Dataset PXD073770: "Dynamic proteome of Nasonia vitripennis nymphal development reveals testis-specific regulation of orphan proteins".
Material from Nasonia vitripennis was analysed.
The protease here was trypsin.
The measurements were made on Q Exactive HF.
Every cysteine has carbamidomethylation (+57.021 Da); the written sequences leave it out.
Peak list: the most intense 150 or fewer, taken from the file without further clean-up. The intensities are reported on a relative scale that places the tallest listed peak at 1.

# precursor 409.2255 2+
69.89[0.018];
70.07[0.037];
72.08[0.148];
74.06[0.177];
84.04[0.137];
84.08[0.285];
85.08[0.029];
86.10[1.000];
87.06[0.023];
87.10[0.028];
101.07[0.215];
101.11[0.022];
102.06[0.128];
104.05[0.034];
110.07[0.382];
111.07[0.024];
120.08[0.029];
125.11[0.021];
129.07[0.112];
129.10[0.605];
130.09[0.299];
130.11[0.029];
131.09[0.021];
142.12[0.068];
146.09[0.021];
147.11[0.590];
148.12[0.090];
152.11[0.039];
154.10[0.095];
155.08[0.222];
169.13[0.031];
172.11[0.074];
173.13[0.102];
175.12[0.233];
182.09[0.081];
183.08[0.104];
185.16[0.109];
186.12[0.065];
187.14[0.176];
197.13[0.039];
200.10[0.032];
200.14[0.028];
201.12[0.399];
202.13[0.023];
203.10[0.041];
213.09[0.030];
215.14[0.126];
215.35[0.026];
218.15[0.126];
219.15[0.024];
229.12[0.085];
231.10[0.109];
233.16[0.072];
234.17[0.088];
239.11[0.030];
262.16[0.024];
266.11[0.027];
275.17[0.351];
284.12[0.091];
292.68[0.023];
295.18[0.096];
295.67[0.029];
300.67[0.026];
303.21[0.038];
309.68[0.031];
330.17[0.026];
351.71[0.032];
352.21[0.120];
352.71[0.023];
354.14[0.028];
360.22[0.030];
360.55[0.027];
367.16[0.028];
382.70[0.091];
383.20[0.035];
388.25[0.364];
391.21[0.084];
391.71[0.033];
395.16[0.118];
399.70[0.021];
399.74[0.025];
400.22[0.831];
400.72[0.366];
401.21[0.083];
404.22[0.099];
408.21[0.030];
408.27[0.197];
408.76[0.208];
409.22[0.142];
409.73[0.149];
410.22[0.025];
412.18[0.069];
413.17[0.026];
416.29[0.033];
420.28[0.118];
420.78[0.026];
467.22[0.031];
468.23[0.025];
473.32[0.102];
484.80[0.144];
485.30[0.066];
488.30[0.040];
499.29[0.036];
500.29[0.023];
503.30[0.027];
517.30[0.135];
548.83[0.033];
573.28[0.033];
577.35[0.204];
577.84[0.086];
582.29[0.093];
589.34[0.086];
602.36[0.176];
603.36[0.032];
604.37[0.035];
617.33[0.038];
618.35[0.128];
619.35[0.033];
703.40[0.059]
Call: QATELGAK
P(correct): 99%
Alternative assignments: none
Elemental formula: C34H60N10O13 | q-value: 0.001 | Neutral mass: 816.436 Da | Stretches of unproven order: Q1-A2
Labelled peaks: imm L/I = 86.10 | p-H2O++ = 400.22 | y1-H2O = 129.10 | y1 = 147.11 | y2-NH3 = 201.12 | p-H2O++ M+1 = 400.72 | y4 = 388.25 | y3 = 275.17 | y1-NH3 = 130.09 | imm K-NH3 = 84.08 | a1 = 101.07 | imm T = 74.06 | p++ = 409.22 | imm E-H2O = 84.04 | y5 = 517.30 | imm E = 102.06 | y6 = 618.35 | y2 = 218.15 | int. GA = 129.07 | int. TE = 231.10 | b2-NH3 = 183.08 | b6-H2O = 582.29 | b3-NH3 = 284.12 | y1 M+1 = 148.12 | b2-H2O = 182.09 | a2 = 172.11 | b4-H2O = 412.18 | int. TE-CO = 203.10 | y5-H2O = 499.29 | y6 M+1 = 619.35 | b2 = 200.10 | y6++ = 309.68 | int. TE-H2O = 213.09 | imm K-NH3 M+1 = 85.08 | y1-H2O M+1 = 130.11 | imm L/I M+1 = 87.10 | y2-H2O = 200.14 | y6-H2O++ = 300.67 | b4-NH3 = 413.17 | y2 M+1 = 219.15 | y2-NH3 M+1 = 202.13 | y5-H2O M+1 = 500.29 | imm K = 101.11 | y1-NH3 M+1 = 131.09